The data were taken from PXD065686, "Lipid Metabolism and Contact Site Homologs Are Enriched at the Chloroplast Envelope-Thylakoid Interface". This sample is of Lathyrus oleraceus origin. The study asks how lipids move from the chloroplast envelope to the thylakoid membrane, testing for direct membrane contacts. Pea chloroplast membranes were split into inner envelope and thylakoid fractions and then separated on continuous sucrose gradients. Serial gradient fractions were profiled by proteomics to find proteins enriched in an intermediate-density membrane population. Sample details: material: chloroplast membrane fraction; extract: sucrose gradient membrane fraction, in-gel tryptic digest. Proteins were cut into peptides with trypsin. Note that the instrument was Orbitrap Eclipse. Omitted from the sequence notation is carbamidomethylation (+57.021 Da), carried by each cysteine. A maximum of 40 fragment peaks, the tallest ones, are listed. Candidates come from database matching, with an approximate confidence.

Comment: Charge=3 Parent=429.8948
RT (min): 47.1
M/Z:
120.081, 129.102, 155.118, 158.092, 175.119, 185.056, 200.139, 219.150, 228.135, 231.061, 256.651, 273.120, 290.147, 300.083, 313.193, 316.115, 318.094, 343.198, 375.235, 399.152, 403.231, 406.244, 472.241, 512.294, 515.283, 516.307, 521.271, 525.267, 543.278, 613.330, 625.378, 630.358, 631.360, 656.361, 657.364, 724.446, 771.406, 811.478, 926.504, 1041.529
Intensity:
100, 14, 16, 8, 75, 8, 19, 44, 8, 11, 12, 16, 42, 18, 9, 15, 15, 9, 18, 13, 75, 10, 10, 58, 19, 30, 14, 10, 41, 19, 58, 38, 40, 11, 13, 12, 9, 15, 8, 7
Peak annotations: 175.119 (y1 +R), 375.235 (y3 +TV), 512.294 (y4 +H), 256.651 (y4++), 625.378 (y5 +I), 313.193 (y5++), 724.446 (y6 +V), 811.478 (y7 +S), 406.244 (y7++), 926.504 (y8 +D), 1041.529 (y9 +D), 521.271 (y9++), 158.092 (y1-NH3), 219.150 (a2), 231.061 (internal DD), 300.083 (internal DDS-H2O), 318.094 (internal DDS), 120.081 (imm(F))
Candidates, best first:
1) FVDDSVIHTVR [firm]
PTMs: none
Elemental formula: C57H90N16O18
Share of listed intensity explained: 51%
Bonds covered: 8 of 10
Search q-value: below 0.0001
Precursor neutral mass: 1286.663 Da
Order not shown by the fragments: F1-V2, T9-V10
Probably mixed in: KVDEAINIIDR (3+), giving 290.147 (y2), 343.198 (b3), 403.231 (y3), 472.241 (b4), 543.278 (b5), 630.358 (y5), 656.361 (b6)